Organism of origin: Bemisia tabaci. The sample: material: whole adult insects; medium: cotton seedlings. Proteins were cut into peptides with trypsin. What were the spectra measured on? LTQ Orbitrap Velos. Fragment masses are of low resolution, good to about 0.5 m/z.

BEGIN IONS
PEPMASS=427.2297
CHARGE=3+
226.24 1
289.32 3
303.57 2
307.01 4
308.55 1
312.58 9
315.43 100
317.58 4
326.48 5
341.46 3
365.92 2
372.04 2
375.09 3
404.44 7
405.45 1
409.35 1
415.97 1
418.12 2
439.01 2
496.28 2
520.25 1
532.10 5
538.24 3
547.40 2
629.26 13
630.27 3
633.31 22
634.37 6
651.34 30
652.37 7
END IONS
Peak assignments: 289.32 y(2) | 315.43 y(5)^2+ | 439.01 b(8)^2+ | 532.10 y(4) | 538.24 b(5) | 629.26 y(5) | 630.27 y(5) isotope | 633.31 b(6)-H2O | 634.37 b(6)-H2O isotope | 651.34 b(6) | 652.37 b(6) isotope
Peptide candidates:
- SVHITIPQDNR [0.99]
Theoretical neutral mass: 1278.6680 Da
Explained intensity: 78%
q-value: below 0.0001
Measured neutral mass: 1278.667 Da
Order not shown by the fragments: S1-T5, N10-R11